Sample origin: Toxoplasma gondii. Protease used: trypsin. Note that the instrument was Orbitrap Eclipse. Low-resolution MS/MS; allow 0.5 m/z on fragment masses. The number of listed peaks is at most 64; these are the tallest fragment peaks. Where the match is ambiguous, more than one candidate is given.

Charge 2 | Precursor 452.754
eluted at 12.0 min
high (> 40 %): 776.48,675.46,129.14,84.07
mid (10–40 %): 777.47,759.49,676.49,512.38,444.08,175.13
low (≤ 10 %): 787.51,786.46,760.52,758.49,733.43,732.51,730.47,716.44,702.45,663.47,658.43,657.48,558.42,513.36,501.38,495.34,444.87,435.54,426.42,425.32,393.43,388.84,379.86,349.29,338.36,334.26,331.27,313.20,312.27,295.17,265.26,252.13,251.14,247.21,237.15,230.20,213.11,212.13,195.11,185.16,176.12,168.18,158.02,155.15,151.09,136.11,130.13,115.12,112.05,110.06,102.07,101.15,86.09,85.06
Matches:
* KTYSIHR - 0.99
Theoretical neutral mass: 903.4926 Da
Bond coverage: 6 of 6
Protein match: ATP synthase subunit beta (ATPB, A0A125YYY5)
Protein positions: 183-189
Taxon: Toxoplasma gondii
Marked peaks: y1 at 175.13; y2 at 312.27; y3 at 425.32; y4 at 512.38; y5 at 675.46; y5^2 at 338.36; y6 at 776.48; y6^2 at 388.84; b2 at 230.20; b6 at 730.47; y2-NH3 at 295.17; y4-NH3 at 495.34; y5-NH3 at 658.43; y6-H2O at 758.49; y6-NH3 at 759.49; b2-H2O at 212.13; a1 at 101.15; prec-H2O^2 at 444.08; immonium H at 110.06; immonium Y at 136.11; y3 13C at 426.42; y4 13C at 513.36; y5 13C at 676.49; y6-NH3 13C at 760.52; y6 13C at 777.47